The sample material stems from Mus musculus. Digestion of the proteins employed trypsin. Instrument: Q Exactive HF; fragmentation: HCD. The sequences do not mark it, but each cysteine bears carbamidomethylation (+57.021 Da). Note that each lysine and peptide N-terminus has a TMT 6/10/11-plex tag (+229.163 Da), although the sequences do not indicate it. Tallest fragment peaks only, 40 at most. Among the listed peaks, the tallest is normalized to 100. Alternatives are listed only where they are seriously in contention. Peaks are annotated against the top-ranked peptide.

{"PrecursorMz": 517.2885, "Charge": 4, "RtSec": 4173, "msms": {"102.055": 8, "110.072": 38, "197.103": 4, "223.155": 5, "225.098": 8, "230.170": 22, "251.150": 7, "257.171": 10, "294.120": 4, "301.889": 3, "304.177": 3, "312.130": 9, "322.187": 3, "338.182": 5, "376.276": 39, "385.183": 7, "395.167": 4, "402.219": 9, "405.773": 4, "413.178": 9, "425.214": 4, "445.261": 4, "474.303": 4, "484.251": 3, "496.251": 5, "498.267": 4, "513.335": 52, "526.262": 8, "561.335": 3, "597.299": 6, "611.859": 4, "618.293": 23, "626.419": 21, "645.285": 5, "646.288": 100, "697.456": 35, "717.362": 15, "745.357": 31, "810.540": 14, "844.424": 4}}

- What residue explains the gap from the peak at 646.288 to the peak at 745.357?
  Between the peaks lies a gap of 99.069, matching valine (V), for which the residue mass is 99.068.

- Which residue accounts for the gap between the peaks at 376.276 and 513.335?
  gap=137.059; residue=histidine (H); residue mass=137.059

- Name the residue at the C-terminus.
  Lysine, symbol K.

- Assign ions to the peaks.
  y(1) = 376.276, y(2) = 513.335, y(2)²⁺ = 257.171, y(3) = 626.419, y(4) = 697.456, y(5) = 810.540, y(5)²⁺ = 405.773, y(6)²⁺ = 474.303, y(8)²⁺ = 561.335, y(9)²⁺ = 611.859, b(2) = 402.219, b(4) = 646.288, b(5) = 745.357, b(6) = 844.424, a(4) = 618.293, a(5) = 717.362, int SH-CO = 197.103, int HL-CO = 223.155, int SH = 225.098, int HL = 251.150, int SSH-H2O = 294.120, int SSH = 312.130, int HLA = 322.187, int SHL = 338.182, int TSSH = 413.178, int SSHL = 425.214, Imm-E = 102.055, Imm-H = 110.072, cleaved tag = 230.170

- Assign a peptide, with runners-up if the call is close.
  {"GDDEVVTSSHLAIHK": 0.99}